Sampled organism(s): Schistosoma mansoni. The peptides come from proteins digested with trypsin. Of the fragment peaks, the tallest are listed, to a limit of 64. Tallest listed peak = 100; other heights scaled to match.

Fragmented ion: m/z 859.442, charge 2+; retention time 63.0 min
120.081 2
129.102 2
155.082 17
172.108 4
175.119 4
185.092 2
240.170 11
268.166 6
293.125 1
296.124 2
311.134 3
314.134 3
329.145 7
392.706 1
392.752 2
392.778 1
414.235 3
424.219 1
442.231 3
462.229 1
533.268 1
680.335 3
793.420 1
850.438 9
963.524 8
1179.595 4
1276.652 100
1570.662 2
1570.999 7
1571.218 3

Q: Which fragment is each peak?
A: y1 at 175.119, y4 at 462.229, y5 at 533.268, y6 at 680.335, y7 at 793.420, y8 at 850.438, y9 at 963.524, y11 at 1179.595, y12 at 1276.652, b4 at 329.145, b5 at 442.231, b4-18 at 311.134, b5-18 at 424.219, a5 at 414.235, int PG at 155.082, int SP at 185.092, int PGI at 268.166, int PSE-18 at 296.124, int PSE at 314.134, F immonium at 120.081

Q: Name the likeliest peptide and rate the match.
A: SSPGIPSEIGLFATADR
Match confidence: confident

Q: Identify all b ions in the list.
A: b4 and b5.

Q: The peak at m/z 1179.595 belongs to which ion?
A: m/z 1179.595 is labelled y11, which refers to the last 11 residues (SEIGLFATADR), charge 1+.

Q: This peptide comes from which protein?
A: Inositol-1(or 4)-monophosphatase 3 (A0A3Q0KT85), residues 311 to 327; the same sequence is also encoded elsewhere (other genes: 1).

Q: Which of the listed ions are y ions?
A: y1, y4, y5, y6, y7, y8, y9, y11 and y12.